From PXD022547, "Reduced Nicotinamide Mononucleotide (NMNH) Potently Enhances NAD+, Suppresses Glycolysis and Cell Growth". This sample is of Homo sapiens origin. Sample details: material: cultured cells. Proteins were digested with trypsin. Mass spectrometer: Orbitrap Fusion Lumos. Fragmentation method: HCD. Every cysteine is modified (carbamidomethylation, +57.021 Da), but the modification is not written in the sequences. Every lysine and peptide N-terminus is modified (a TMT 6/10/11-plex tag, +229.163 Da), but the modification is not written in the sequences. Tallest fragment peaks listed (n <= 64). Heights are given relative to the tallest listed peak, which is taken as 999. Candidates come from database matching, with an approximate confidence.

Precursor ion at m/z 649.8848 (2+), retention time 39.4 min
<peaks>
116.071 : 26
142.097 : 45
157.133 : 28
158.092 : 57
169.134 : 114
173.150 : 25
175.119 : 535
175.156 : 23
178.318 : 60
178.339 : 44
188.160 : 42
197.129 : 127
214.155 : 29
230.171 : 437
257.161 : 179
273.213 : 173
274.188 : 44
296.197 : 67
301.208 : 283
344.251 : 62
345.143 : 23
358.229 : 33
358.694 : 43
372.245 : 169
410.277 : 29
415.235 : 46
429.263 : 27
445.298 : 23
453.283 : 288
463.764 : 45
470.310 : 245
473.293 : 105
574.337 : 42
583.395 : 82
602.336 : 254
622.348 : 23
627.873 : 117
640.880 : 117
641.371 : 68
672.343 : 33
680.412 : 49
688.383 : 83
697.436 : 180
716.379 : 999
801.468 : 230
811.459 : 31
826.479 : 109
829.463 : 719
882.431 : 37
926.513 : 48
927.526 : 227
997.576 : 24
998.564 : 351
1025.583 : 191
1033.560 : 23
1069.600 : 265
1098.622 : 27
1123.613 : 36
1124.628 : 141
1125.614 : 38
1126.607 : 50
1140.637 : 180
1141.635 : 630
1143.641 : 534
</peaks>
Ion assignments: 175.12 -> y1 +R, 274.19 -> y2 +V, 470.31 -> y4 +PV, 583.40 -> y5 +I, 697.44 -> y6 +N, 826.48 -> y7 +E, 927.53 -> y8 +T, 998.56 -> y9 +A, 301.21 -> b1 +A, 372.25 -> b2 +A, 473.29 -> b3 +T, 602.34 -> b4 +E, 716.38 -> b5 +N, 829.46 -> b6 +I, 926.51 -> b7 +P, 1025.58 -> b8 +V, 158.09 -> y1-NH3, 257.16 -> y2-NH3, 453.28 -> y4-NH3, 680.41 -> y6-NH3, 811.46 -> b6-H2O, 273.21 -> a1, 344.25 -> a2, 445.30 -> a3, 574.34 -> a4, 688.38 -> a5, 801.47 -> a6, 640.88 -> precursor-H2O++, 641.37 -> precursor-NH3++, 169.13 -> int. PV-CO, 197.13 -> int. PV, 296.20 -> int. PVV, 345.14 -> int. TEN, 230.17 -> whole tag
Likeliest peptide: AATENIPVVR (confident)
Theoretical neutral mass: 1297.7557 Da
Mass error: -0.5 ppm
Intensity explained: 71%
Backbone bonds with an ion: 9 of 9
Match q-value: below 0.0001
Organism: Homo sapiens
Measured neutral mass: 1297.755 Da